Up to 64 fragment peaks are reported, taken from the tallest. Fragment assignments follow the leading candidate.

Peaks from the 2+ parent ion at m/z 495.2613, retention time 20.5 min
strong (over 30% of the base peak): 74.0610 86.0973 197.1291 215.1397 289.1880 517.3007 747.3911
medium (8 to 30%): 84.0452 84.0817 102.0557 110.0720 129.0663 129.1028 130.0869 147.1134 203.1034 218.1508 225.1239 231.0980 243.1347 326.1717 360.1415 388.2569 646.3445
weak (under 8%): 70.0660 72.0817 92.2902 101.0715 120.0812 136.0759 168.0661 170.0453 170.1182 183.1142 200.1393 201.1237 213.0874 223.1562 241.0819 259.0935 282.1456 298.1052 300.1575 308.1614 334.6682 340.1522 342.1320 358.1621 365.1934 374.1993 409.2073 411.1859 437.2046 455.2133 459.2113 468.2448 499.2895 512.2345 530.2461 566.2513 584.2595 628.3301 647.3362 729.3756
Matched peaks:
y1 +K 147.1134
y2 +A 218.1508
y3 +A 289.1880
y4 +V 388.2569
y5 +E 517.3007
y6 +E 646.3445
y7 +T 747.3911
y7^2 374.1993
b2 +EI 243.1347
y1-H2O 129.1028
y1-NH3 130.0869
y2-H2O 200.1393
y2-NH3 201.1237
y5-H2O 499.2895
y6-H2O 628.3301
y7-H2O 729.3756
y7-H2O^2 365.1934
b2-H2O 225.1239
b3-H2O 326.1717
b4-H2O 455.2133
b5-H2O 584.2595
a1 102.0557
a2 215.1397
internal TE-CO 203.1034
internal TE-H2O 213.0874
internal TE 231.0980
internal EE-H2O 241.0819
internal EE 259.0935
internal EVA-H2O 282.1456
internal EVA 300.1575
internal EEV-H2O 340.1522
internal TEE-H2O 342.1320
internal EEV 358.1621
internal TEE 360.1415
internal TEEV 459.2113
Imm-V 72.0817
Imm-T 74.0610
Imm-E-H2O 84.0452
Imm-K-NH3 84.0817
Imm-L/I 86.0973
Top candidate: EITEEVAAK
Est. probability: 99%
Modified residues: none
Formula: C42H72N10O17
Mass error: +0.4 ppm
Intensity explained: 79%
Bonds covered: 7 of 8
Order not shown by the fragments: E1-I2

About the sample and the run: Species: Fusarium graminearum. Conditions of this sample: extract: stress granule-enriched fraction. Proteolysis was carried out with trypsin. The data come from Q Exactive.